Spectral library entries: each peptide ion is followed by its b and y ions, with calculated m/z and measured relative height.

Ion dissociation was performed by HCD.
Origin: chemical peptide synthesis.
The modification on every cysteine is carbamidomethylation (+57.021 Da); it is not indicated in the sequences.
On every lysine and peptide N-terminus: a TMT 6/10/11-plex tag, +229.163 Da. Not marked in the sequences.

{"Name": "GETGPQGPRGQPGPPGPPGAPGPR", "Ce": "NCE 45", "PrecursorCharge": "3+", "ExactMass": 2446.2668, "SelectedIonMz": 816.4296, "msms": [
  {"peak_mz": 175.119, "height": 24.00, "ion": "y1"},
  {"peak_mz": 272.172, "height": 14.00, "ion": "y2"},
  {"peak_mz": 287.192, "height": 23.00, "ion": "b1"},
  {"peak_mz": 326.182, "height": 11.00, "ion": "y7²⁺"},
  {"peak_mz": 329.193, "height": 6.00, "ion": "y3"},
  {"peak_mz": 374.709, "height": 17.00, "ion": "y8²⁺"},
  {"peak_mz": 416.234, "height": 54.98, "ion": "b2"},
  {"peak_mz": 426.246, "height": 66.99, "ion": "y4"},
  {"peak_mz": 451.746, "height": 7.00, "ion": "y10²⁺"},
  {"peak_mz": 497.283, "height": 13.00, "ion": "y5"},
  {"peak_mz": 500.272, "height": 21.00, "ion": "y11²⁺"},
  {"peak_mz": 517.282, "height": 34.01, "ion": "b3"},
  {"peak_mz": 528.783, "height": 1.00, "ion": "y12²⁺"},
  {"peak_mz": 554.305, "height": 12.00, "ion": "y6"},
  {"peak_mz": 555.299, "height": 16.00, "ion": "b9²⁺"},
  {"peak_mz": 574.303, "height": 97.02, "ion": "b4"},
  {"peak_mz": 577.309, "height": 4.00, "ion": "y13²⁺"},
  {"peak_mz": 583.809, "height": 10.00, "ion": "b10²⁺"},
  {"peak_mz": 647.839, "height": 46.00, "ion": "b11²⁺"},
  {"peak_mz": 651.357, "height": 36.01, "ion": "y7"},
  {"peak_mz": 671.356, "height": 10.00, "ion": "b5"},
  {"peak_mz": 696.365, "height": 9.00, "ion": "b12²⁺"},
  {"peak_mz": 724.876, "height": 79.98, "ion": "b13²⁺"},
  {"peak_mz": 748.410, "height": 43.99, "ion": "y8"},
  {"peak_mz": 773.402, "height": 18.99, "ion": "b14²⁺"},
  {"peak_mz": 796.426, "height": 6.00, "ion": "y17²⁺"},
  {"peak_mz": 799.415, "height": 56.98, "ion": "b6"},
  {"peak_mz": 805.432, "height": 36.01, "ion": "y9"},
  {"peak_mz": 821.929, "height": 6.00, "ion": "b15²⁺"},
  {"peak_mz": 824.937, "height": 6.00, "ion": "y18²⁺"},
  {"peak_mz": 850.439, "height": 36.01, "ion": "b16²⁺"},
  {"peak_mz": 856.436, "height": 40.99, "ion": "b7"},
  {"peak_mz": 898.966, "height": 5.00, "ion": "b17²⁺"},
  {"peak_mz": 902.484, "height": 75.98, "ion": "y10"},
  {"peak_mz": 937.493, "height": 8.00, "ion": "y20²⁺"},
  {"peak_mz": 947.492, "height": 1.00, "ion": "b18²⁺"},
  {"peak_mz": 953.489, "height": 7.00, "ion": "b8"},
  {"peak_mz": 966.003, "height": 7.00, "ion": "y21²⁺"},
  {"peak_mz": 976.003, "height": 9.00, "ion": "b19²⁺"},
  {"peak_mz": 999.537, "height": 37.01, "ion": "y11"},
  {"peak_mz": 1016.527, "height": 12.00, "ion": "y22²⁺"},
  {"peak_mz": 1056.558, "height": 34.01, "ion": "y12"},
  {"peak_mz": 1088.558, "height": 2.00, "ion": "b22²⁺"},
  {"peak_mz": 1137.085, "height": 7.00, "ion": "b23²⁺"},
  {"peak_mz": 1153.611, "height": 100.00, "ion": "y13"},
  {"peak_mz": 1166.612, "height": 11.00, "ion": "b10"},
  {"peak_mz": 1281.670, "height": 4.00, "ion": "y14"},
  {"peak_mz": 1294.670, "height": 7.00, "ion": "b11"},
  {"peak_mz": 1338.691, "height": 21.00, "ion": "y15"},
  {"peak_mz": 1391.723, "height": 2.00, "ion": "b12"},
  {"peak_mz": 1448.744, "height": 5.00, "ion": "b13"}
]}

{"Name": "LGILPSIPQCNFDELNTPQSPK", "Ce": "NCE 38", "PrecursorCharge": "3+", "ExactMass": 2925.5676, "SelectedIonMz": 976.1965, "msms": [
  {"peak_mz": 237.168, "height": 3.00, "ion": "y2²⁺"},
  {"peak_mz": 343.254, "height": 12.00, "ion": "b1"},
  {"peak_mz": 376.276, "height": 30.00, "ion": "y1"},
  {"peak_mz": 393.240, "height": 11.00, "ion": "y5²⁺"},
  {"peak_mz": 400.276, "height": 16.00, "ion": "b2"},
  {"peak_mz": 443.763, "height": 2.00, "ion": "y6²⁺"},
  {"peak_mz": 473.328, "height": 100.00, "ion": "y2"},
  {"peak_mz": 513.360, "height": 56.98, "ion": "b3"},
  {"peak_mz": 560.361, "height": 46.00, "ion": "y3"},
  {"peak_mz": 626.444, "height": 81.01, "ion": "b4"},
  {"peak_mz": 688.419, "height": 9.00, "ion": "y4"},
  {"peak_mz": 723.497, "height": 4.00, "ion": "b5"},
  {"peak_mz": 785.472, "height": 75.00, "ion": "y5"},
  {"peak_mz": 810.529, "height": 41.99, "ion": "b6"},
  {"peak_mz": 886.520, "height": 10.00, "ion": "y6"},
  {"peak_mz": 923.613, "height": 41.99, "ion": "b7"},
  {"peak_mz": 1000.562, "height": 10.00, "ion": "y7"},
  {"peak_mz": 1113.646, "height": 2.00, "ion": "y8"},
  {"peak_mz": 1148.724, "height": 2.00, "ion": "b9"},
  {"peak_mz": 1242.689, "height": 1.00, "ion": "y9"},
  {"peak_mz": 1357.716, "height": 1.00, "ion": "y10"}
]}

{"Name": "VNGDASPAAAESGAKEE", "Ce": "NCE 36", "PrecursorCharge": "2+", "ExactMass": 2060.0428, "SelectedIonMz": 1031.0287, "msms": [
  {"peak_mz": 329.239, "height": 41.46, "ion": "b1"},
  {"peak_mz": 443.282, "height": 21.95, "ion": "b2"},
  {"peak_mz": 500.303, "height": 7.32, "ion": "b3"},
  {"peak_mz": 615.330, "height": 100.00, "ion": "b4"},
  {"peak_mz": 634.361, "height": 21.95, "ion": "y3"},
  {"peak_mz": 686.367, "height": 31.71, "ion": "b5"},
  {"peak_mz": 705.398, "height": 9.75, "ion": "y4"},
  {"peak_mz": 762.419, "height": 19.51, "ion": "y5"},
  {"peak_mz": 773.399, "height": 51.22, "ion": "b6"},
  {"peak_mz": 849.452, "height": 31.71, "ion": "y6"},
  {"peak_mz": 870.452, "height": 2.44, "ion": "b7"},
  {"peak_mz": 892.981, "height": 9.75, "ion": "b15²⁺"},
  {"peak_mz": 941.489, "height": 12.19, "ion": "b8"},
  {"peak_mz": 957.502, "height": 12.19, "ion": "b16²⁺"},
  {"peak_mz": 978.494, "height": 14.64, "ion": "y7"},
  {"peak_mz": 1012.526, "height": 14.64, "ion": "b9"},
  {"peak_mz": 1049.531, "height": 19.51, "ion": "y8"},
  {"peak_mz": 1083.563, "height": 7.32, "ion": "b10"},
  {"peak_mz": 1120.568, "height": 12.19, "ion": "y9"},
  {"peak_mz": 1191.605, "height": 2.44, "ion": "y10"},
  {"peak_mz": 1212.606, "height": 9.75, "ion": "b11"},
  {"peak_mz": 1288.658, "height": 26.83, "ion": "y11"},
  {"peak_mz": 1299.638, "height": 4.88, "ion": "b12"},
  {"peak_mz": 1375.690, "height": 4.88, "ion": "y12"},
  {"peak_mz": 1446.727, "height": 9.75, "ion": "y13"}
]}

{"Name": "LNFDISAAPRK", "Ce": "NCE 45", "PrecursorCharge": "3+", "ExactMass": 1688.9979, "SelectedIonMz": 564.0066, "msms": [
  {"peak_mz": 315.218, "height": 7.00, "ion": "y3²⁺"},
  {"peak_mz": 343.254, "height": 29.00, "ion": "b1"},
  {"peak_mz": 350.737, "height": 4.00, "ion": "y4²⁺"},
  {"peak_mz": 376.276, "height": 50.00, "ion": "y1"},
  {"peak_mz": 386.256, "height": 4.00, "ion": "y5²⁺"},
  {"peak_mz": 429.772, "height": 5.00, "ion": "y6²⁺"},
  {"peak_mz": 457.297, "height": 48.00, "ion": "b2"},
  {"peak_mz": 486.314, "height": 27.00, "ion": "y7²⁺"},
  {"peak_mz": 543.827, "height": 2.00, "ion": "y8²⁺"},
  {"peak_mz": 604.366, "height": 21.00, "ion": "b3"},
  {"peak_mz": 617.361, "height": 4.00, "ion": "y9²⁺"},
  {"peak_mz": 629.430, "height": 7.00, "ion": "y3"},
  {"peak_mz": 657.872, "height": 1.00, "ion": "b10²⁺"},
  {"peak_mz": 674.383, "height": 7.00, "ion": "y10²⁺"},
  {"peak_mz": 700.467, "height": 4.00, "ion": "y4"},
  {"peak_mz": 719.393, "height": 100.00, "ion": "b4"},
  {"peak_mz": 771.504, "height": 6.00, "ion": "y5"},
  {"peak_mz": 832.477, "height": 12.00, "ion": "b5"},
  {"peak_mz": 858.536, "height": 14.00, "ion": "y6"},
  {"peak_mz": 919.509, "height": 12.00, "ion": "b6"},
  {"peak_mz": 971.620, "height": 9.00, "ion": "y7"},
  {"peak_mz": 990.546, "height": 7.00, "ion": "b7"},
  {"peak_mz": 1061.583, "height": 3.00, "ion": "b8"},
  {"peak_mz": 1086.647, "height": 7.00, "ion": "y8"},
  {"peak_mz": 1158.636, "height": 1.00, "ion": "b9"},
  {"peak_mz": 1233.715, "height": 3.00, "ion": "y9"},
  {"peak_mz": 1347.758, "height": 3.00, "ion": "y10"}
]}

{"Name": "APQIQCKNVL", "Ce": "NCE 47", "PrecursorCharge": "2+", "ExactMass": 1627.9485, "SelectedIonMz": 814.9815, "msms": [
  {"peak_mz": 231.170, "height": 20.00, "ion": "y2"},
  {"peak_mz": 301.207, "height": 100.00, "ion": "b1"},
  {"peak_mz": 398.260, "height": 14.00, "ion": "b2"},
  {"peak_mz": 526.319, "height": 49.00, "ion": "b3"},
  {"peak_mz": 639.403, "height": 15.00, "ion": "b4"},
  {"peak_mz": 702.471, "height": 10.00, "ion": "y4"},
  {"peak_mz": 767.461, "height": 9.00, "ion": "b5"},
  {"peak_mz": 862.502, "height": 10.00, "ion": "y5"},
  {"peak_mz": 927.492, "height": 3.00, "ion": "b6"},
  {"peak_mz": 990.560, "height": 7.00, "ion": "y6"},
  {"peak_mz": 1103.644, "height": 3.00, "ion": "y7"},
  {"peak_mz": 1328.756, "height": 2.00, "ion": "y9"}
]}

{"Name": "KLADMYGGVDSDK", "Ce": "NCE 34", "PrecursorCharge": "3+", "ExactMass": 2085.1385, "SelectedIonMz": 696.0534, "msms": [
  {"peak_mz": 294.218, "height": 3.00, "ion": "b1²⁺"},
  {"peak_mz": 350.760, "height": 5.00, "ion": "b2²⁺"},
  {"peak_mz": 376.276, "height": 28.00, "ion": "y1"},
  {"peak_mz": 386.278, "height": 9.00, "ion": "b3²⁺"},
  {"peak_mz": 443.792, "height": 100.00, "ion": "b4²⁺"},
  {"peak_mz": 491.303, "height": 6.00, "ion": "y2"},
  {"peak_mz": 509.312, "height": 30.00, "ion": "b5²⁺"},
  {"peak_mz": 578.335, "height": 27.00, "ion": "y3"},
  {"peak_mz": 587.428, "height": 2.00, "ion": "b1"},
  {"peak_mz": 590.844, "height": 33.01, "ion": "b6²⁺"},
  {"peak_mz": 619.354, "height": 21.00, "ion": "b7²⁺"},
  {"peak_mz": 647.865, "height": 34.01, "ion": "b8²⁺"},
  {"peak_mz": 693.362, "height": 36.01, "ion": "y4"},
  {"peak_mz": 697.399, "height": 27.00, "ion": "b9²⁺"},
  {"peak_mz": 754.913, "height": 37.01, "ion": "b10²⁺"},
  {"peak_mz": 771.549, "height": 1.00, "ion": "b3"},
  {"peak_mz": 792.430, "height": 5.00, "ion": "y5"},
  {"peak_mz": 798.429, "height": 4.00, "ion": "b11²⁺"},
  {"peak_mz": 849.452, "height": 9.00, "ion": "y6"},
  {"peak_mz": 855.942, "height": 14.00, "ion": "b12²⁺"},
  {"peak_mz": 886.576, "height": 4.00, "ion": "b4"},
  {"peak_mz": 906.473, "height": 20.00, "ion": "y7"},
  {"peak_mz": 1017.617, "height": 3.00, "ion": "b5"},
  {"peak_mz": 1069.536, "height": 5.00, "ion": "y8"},
  {"peak_mz": 1180.680, "height": 2.00, "ion": "b6"},
  {"peak_mz": 1200.577, "height": 11.00, "ion": "y9"},
  {"peak_mz": 1294.723, "height": 1.00, "ion": "b8"},
  {"peak_mz": 1315.604, "height": 1.00, "ion": "y10"}
]}

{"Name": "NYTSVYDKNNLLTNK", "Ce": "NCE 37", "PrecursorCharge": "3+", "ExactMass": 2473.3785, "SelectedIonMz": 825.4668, "msms": [
  {"peak_mz": 344.213, "height": 57.42, "ion": "b1"},
  {"peak_mz": 376.276, "height": 100.00, "ion": "y1"},
  {"peak_mz": 490.319, "height": 48.14, "ion": "y2"},
  {"peak_mz": 507.276, "height": 35.18, "ion": "b2"},
  {"peak_mz": 591.366, "height": 61.13, "ion": "y3"},
  {"peak_mz": 608.324, "height": 22.22, "ion": "b3"},
  {"peak_mz": 695.356, "height": 27.78, "ion": "b4"},
  {"peak_mz": 701.943, "height": 77.78, "ion": "y8²⁺"},
  {"peak_mz": 704.450, "height": 40.75, "ion": "y4"},
  {"peak_mz": 715.390, "height": 12.96, "ion": "b8²⁺"},
  {"peak_mz": 759.456, "height": 7.41, "ion": "y9²⁺"},
  {"peak_mz": 772.411, "height": 20.37, "ion": "b9²⁺"},
  {"peak_mz": 794.425, "height": 46.29, "ion": "b5"},
  {"peak_mz": 817.534, "height": 12.96, "ion": "y5"},
  {"peak_mz": 829.433, "height": 46.29, "ion": "b10²⁺"},
  {"peak_mz": 840.988, "height": 14.82, "ion": "y10²⁺"},
  {"peak_mz": 885.975, "height": 25.93, "ion": "b11²⁺"},
  {"peak_mz": 931.577, "height": 14.82, "ion": "y6"},
  {"peak_mz": 934.038, "height": 14.82, "ion": "y12²⁺"},
  {"peak_mz": 942.517, "height": 18.52, "ion": "b12²⁺"},
  {"peak_mz": 957.488, "height": 12.96, "ion": "b6"},
  {"peak_mz": 984.562, "height": 18.52, "ion": "y13²⁺"},
  {"peak_mz": 993.041, "height": 5.55, "ion": "b13²⁺"},
  {"peak_mz": 1045.620, "height": 12.96, "ion": "y7"},
  {"peak_mz": 1050.062, "height": 9.26, "ion": "b14²⁺"},
  {"peak_mz": 1066.094, "height": 12.96, "ion": "y14²⁺"},
  {"peak_mz": 1072.515, "height": 50.00, "ion": "b7"}
]}